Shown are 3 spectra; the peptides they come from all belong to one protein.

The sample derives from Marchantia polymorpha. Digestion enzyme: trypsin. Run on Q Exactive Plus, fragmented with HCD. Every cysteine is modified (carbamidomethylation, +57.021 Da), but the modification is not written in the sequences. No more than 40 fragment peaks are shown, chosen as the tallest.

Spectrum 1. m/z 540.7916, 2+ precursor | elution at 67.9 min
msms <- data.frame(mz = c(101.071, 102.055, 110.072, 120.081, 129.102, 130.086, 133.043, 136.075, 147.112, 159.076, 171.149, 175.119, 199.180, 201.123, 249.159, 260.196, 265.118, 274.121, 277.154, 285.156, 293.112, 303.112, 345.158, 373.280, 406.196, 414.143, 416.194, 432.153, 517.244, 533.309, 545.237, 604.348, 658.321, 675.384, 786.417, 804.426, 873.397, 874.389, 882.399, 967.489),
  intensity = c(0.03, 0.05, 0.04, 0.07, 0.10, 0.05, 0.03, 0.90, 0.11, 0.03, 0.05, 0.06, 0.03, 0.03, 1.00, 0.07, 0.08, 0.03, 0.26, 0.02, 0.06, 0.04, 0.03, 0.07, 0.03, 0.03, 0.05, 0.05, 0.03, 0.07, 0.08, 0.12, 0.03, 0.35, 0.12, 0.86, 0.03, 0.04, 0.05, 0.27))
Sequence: LYEAACLLK
Confidence: very strong
Peak identities: 147.112 y1, 260.196 y2, 373.280 y3, 533.309 y4, 604.348 y5, 675.384 y6, 804.426 y7, 967.489 y8, 277.154 b2, 406.196 b3, 129.102 y1-H2O, 130.086 y1-NH3, 786.417 y7-H2O, 249.159 a2, 265.118 internal YE-CO, 274.121 internal CL, 293.112 internal YE, 303.112 internal AAC, 345.158 internal ACL, 416.194 internal AACL, 432.153 internal EAAC, 102.055 imm E, 133.043 imm C(cam), 136.075 imm Y

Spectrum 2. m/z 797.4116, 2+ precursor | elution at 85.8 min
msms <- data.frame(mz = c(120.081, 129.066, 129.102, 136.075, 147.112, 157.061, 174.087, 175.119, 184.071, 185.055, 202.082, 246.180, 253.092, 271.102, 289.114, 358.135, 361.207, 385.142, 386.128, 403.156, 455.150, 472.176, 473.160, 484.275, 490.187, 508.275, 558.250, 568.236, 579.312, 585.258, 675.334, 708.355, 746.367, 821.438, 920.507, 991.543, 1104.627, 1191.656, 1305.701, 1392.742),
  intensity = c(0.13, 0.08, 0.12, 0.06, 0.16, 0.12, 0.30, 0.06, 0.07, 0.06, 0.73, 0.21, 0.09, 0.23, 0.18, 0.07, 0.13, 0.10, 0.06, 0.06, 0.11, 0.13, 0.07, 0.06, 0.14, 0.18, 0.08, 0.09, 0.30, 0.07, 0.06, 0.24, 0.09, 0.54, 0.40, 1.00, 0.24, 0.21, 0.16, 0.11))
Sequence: NSSNSIAVLEAFDVK
Confidence: very strong
Peak identities: 147.112 y1, 246.180 y2, 361.207 y3, 508.275 y4, 579.312 y5, 708.355 y6, 821.438 y7, 920.507 y8, 991.543 y9, 1104.627 y10, 1191.656 y11, 1305.701 y12, 1392.742 y13, 202.082 b2, 289.114 b3, 403.156 b4, 490.187 b5, 129.102 y1-H2O, 184.071 b2-H2O, 185.055 b2-NH3, 271.102 b3-H2O, 385.142 b4-H2O, 386.128 b4-NH3, 472.176 b5-H2O, 473.160 b5-NH3, 585.258 b6-H2O, 174.087 a2, 120.081 imm F

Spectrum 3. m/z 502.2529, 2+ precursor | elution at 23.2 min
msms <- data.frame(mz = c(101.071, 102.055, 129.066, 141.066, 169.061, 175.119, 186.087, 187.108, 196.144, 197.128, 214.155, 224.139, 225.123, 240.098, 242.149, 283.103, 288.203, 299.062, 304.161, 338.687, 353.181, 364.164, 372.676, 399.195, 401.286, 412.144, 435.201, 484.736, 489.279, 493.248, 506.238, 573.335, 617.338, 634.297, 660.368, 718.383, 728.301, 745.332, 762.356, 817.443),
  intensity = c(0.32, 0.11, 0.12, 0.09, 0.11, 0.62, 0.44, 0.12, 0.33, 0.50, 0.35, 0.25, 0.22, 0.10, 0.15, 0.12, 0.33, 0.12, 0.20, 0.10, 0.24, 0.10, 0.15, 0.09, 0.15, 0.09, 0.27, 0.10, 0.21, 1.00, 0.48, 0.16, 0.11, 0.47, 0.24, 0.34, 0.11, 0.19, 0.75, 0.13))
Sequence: QLQQAMER
Confidence: very strong
Peak identities: 175.119 y1, 304.161 y2, 435.201 y3, 506.238 y4, 634.297 y5, 762.356 y6, 242.149 b2, 745.332 y6-NH3, 372.676 y6-H2O++, 224.139 b2-H2O, 225.123 b2-NH3, 353.181 b3-NH3, 101.071 a1, 214.155 a2, 493.248 prec-H2O++, 102.055 imm E

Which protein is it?
G domain-containing protein (AXG93_509s1460, A0A176WAI1).

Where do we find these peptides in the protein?
LYEAACLLK (251-259), NSSNSIAVLEAFDVK (911-925), QLQQAMER (1005-1012).

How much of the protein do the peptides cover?
Coverage = 32/1069 residues = 3%.